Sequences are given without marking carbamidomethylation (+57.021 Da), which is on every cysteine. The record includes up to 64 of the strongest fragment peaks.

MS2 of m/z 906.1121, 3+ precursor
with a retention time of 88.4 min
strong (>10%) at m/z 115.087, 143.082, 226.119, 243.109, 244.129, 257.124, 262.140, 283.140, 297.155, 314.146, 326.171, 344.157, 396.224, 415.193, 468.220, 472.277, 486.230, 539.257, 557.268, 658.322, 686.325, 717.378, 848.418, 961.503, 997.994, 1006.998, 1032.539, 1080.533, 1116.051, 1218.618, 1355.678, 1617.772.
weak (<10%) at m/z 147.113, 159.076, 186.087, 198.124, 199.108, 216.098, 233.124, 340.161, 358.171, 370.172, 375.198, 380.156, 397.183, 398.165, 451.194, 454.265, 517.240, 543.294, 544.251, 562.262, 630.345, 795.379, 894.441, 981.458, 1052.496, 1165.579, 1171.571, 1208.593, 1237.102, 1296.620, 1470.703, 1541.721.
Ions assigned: 147.113 (y1 +K); 262.140 (y2 +D); 472.277 (y4 +PL); 630.345 (y6 +GT); 717.378 (y7 +S); 848.418 (y8 +M); 961.503 (y9 +L); 1032.539 (y10 +A); 1218.618 (y11 +W); 1355.678 (y12 +H); 1470.703 (y13 +D); 1617.772 (y14 +F); 894.441 (y16++ +AV); 1006.998 (y18++ +PQ); 1080.533 (y19++ +F); 1116.051 (y20++ +A); 1208.593 (y22++ +GQ); 1237.102 (y23++ +G); 143.082 (b2 +AA); 244.129 (b3 +T); 358.171 (b5 +GG); 486.230 (b6 +Q); 557.268 (b7 +A); 454.265 (y4-H2O); 997.994 (y18-H2O++); 226.119 (b3-H2O); 283.140 (b4-H2O); 340.161 (b5-H2O); 468.220 (b6-H2O); 539.257 (b7-H2O); 686.325 (b8-H2O); 115.087 (a2); 159.076 (int(TG)); 186.087 (int(GQ)); 199.108 (int(TP)); 216.098 (int(TGG)); 243.109 (int(GGQ)); 257.124 (int(GQA)); 297.155 (int(PQA)); 314.146 (int(GGQA)); 326.171 (int(PLD)); 344.157 (int(TGGQ)); 396.224 (int(PQAV)); 543.294 (int(PQAVF)); 658.322 (int(PQAVFD))
First choice: AATGGQAFPQAVFDHWALMSGTPLDK 99%
Modified residues: none | Molecular formula: C123H182N32O36S | Calculated mass: 2715.3115 Da | Error: +1.1 ppm | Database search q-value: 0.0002 | Protein's organism: Phaffia rhodozyma | Precursor neutral mass: 2715.314 Da | Order not fixed by the main ion series: P9-Q10, A11-V12, G21-T22, P23-L24

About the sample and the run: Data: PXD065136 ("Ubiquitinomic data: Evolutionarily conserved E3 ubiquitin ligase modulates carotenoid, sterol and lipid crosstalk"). Taxon: Phaffia rhodozyma. Conditions of this sample: strain: CBS 6938; genotype: wild type; material: cells; time: 12 h culture; extract: K-ε-GG ubiquitin remnant peptide enrichment. The peptides result from digestion with trypsin. Fragmentation: HCD; instrument: Q Exactive HF-X.